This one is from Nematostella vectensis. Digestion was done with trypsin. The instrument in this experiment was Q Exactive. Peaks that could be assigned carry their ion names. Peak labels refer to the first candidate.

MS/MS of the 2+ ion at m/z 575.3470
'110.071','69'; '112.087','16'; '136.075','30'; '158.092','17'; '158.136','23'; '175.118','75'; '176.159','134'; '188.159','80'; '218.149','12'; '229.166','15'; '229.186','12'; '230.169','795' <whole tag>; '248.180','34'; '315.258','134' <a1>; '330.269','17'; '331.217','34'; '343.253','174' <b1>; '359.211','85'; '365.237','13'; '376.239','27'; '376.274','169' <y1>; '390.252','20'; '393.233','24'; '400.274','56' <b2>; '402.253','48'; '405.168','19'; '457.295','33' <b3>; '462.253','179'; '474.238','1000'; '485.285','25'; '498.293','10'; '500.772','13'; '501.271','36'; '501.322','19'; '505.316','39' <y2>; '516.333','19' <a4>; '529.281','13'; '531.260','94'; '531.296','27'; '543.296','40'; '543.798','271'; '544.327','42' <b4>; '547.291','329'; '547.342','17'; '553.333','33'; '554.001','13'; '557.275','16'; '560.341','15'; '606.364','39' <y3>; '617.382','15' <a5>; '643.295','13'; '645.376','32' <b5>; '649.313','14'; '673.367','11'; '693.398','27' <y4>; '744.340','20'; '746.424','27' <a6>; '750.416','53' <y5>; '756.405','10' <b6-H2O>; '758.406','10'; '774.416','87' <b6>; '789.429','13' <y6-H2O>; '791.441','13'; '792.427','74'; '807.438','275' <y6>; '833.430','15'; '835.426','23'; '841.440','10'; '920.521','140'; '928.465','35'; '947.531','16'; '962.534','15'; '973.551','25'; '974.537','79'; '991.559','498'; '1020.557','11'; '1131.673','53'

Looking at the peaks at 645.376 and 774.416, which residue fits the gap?
The gap amounts to 129.040; the matching residue is glutamate (E) at residue mass 129.043.

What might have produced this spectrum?
1. [+229.1629]-IGGSTEK[+229.1629] | probable, 90%
2. [+229.1629]-LGGSTEK[+229.1629] | unlikely, 10%